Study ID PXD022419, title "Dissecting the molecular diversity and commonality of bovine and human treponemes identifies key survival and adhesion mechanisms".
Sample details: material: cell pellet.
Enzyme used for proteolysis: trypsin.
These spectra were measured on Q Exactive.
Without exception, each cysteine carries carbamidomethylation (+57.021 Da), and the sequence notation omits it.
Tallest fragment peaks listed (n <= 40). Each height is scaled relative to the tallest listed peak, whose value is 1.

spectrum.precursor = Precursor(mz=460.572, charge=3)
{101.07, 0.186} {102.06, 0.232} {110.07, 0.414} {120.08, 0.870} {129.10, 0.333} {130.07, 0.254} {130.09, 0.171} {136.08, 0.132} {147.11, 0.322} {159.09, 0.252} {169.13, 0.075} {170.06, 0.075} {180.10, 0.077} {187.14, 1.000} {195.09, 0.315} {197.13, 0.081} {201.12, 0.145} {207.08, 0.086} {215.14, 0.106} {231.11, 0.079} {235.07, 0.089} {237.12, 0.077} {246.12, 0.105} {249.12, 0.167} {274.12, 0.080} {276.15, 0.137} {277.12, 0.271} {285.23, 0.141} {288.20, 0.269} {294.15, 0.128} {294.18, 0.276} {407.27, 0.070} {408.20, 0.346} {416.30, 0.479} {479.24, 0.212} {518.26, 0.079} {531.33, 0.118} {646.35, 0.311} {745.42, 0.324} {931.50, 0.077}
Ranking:
1. TLM(ox)SWVDDIRK, 99%
Theoretical neutral mass: 1378.6915 Da; Bonds covered: 7 of 10; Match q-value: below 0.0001; Neutral mass: 1378.694 Da
Ion assignments: 129.10 = y1-H2O, 130.09 = y1-NH3, 147.11 = y1, 159.09 = imm. W, 187.14 = a2, 197.13 = b2-H2O, 215.14 = b2, 416.30 = y3, 531.33 = y4, 646.35 = y5, 745.42 = y6, 931.50 = y7